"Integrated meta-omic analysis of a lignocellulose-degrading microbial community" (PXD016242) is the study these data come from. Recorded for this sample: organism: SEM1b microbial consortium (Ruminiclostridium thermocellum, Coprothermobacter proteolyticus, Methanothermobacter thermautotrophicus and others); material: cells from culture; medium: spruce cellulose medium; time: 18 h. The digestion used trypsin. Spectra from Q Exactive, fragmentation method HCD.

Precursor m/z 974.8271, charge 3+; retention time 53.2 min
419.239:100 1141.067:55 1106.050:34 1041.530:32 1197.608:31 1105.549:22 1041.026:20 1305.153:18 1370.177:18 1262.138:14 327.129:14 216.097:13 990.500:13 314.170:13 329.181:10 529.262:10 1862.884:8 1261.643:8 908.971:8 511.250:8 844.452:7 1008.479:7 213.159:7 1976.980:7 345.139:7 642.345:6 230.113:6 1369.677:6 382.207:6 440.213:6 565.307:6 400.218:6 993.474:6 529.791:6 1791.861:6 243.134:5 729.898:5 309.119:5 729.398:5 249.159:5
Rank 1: ALESQLAETYEMVSQIAPASIRDPFR [99%]
Mods: none; Precursor error: +0.1 ppm; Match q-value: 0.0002; Source protein: A-type ATP synthase subunit C (atpC, O27038); Precursor neutral mass: 2921.459 Da
Fragment matches:
  216.097 internal SQ
  243.134 internal LE
  314.170 b3
  327.129 internal ESQ-H2O
  329.181 internal SQL
  345.139 internal ESQ
  400.218 internal SQLA
  419.239 y3
  511.250 b5-H2O
  529.262 b5
  529.791 y9 2+
  565.307 y10 2+
  642.345 b6
  729.398 y13 2+
  729.898 y13 2+ iso1
  844.452 y15 2+
  908.971 y16 2+
  990.500 y17 2+
  1041.026 y18 2+
  1041.530 y18 2+ iso1
  1105.549 y19 2+
  1106.050 y19 2+ iso1
  1141.067 y20 2+
  1197.608 y21 2+
  1261.643 y22 2+
  1262.138 y22 2+ iso1
  1305.153 y23 2+
  1369.677 y24 2+
  1370.177 y24 2+ iso1